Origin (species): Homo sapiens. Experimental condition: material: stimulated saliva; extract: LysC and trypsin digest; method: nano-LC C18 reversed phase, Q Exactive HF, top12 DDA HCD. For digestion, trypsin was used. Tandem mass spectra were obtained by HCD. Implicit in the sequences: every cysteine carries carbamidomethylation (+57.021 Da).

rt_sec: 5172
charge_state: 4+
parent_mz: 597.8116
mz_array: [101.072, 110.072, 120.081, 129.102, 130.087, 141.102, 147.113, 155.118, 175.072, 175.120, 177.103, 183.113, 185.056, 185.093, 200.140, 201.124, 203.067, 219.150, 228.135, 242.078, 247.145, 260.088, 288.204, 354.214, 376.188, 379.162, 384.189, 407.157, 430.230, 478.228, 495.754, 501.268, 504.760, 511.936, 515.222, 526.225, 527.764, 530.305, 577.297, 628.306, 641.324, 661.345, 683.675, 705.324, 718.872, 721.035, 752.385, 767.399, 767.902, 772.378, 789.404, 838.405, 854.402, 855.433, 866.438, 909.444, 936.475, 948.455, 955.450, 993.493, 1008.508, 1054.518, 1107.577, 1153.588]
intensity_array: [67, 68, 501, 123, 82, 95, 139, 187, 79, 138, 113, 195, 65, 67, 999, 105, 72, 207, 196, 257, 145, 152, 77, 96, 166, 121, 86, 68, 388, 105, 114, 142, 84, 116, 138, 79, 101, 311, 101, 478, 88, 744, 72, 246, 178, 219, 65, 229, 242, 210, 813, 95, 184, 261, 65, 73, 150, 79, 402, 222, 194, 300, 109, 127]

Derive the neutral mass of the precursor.
With 1.00728 as the proton mass, (m/z − 1.00728) × 4 = 2387.217 Da.

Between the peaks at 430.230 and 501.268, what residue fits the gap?
With a residue mass of 71.037, alanine (A) matches the gap of 71.038.

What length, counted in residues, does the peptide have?
Peptide length = 22 residues.

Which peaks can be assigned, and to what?
147.113: y1+
430.230: y4+
501.268: y5+
384.189: y7++
854.402: y8+
955.450: y9+
478.228: y9++
1054.518: y10+
527.764: y10++
1153.588: y11+
577.297: y11++
718.872: y14++
767.399: y15++
511.936: y15+++
721.035: y20+++
228.135: b2+
855.433: b7+
129.102: y1-H2O+
130.087: y1-NH3+
661.345: y13-H2O++
838.405: b7-NH3+
200.140: a2+
183.113: internal-VT-H2O
185.093: internal-PS
201.124: internal-VT
515.222: internal-DRQD
101.072: immonium Q
110.072: immonium H
767.902: y15++ isotope

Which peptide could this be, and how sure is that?
#1 NILDRQDPPSVVVTSHQ[Deamidated]APGEK: 99%

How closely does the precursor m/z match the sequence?
Theoretical m/z 597.8093; mass error +3.8 ppm.

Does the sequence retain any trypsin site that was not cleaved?
Missed sites: 1, after R5.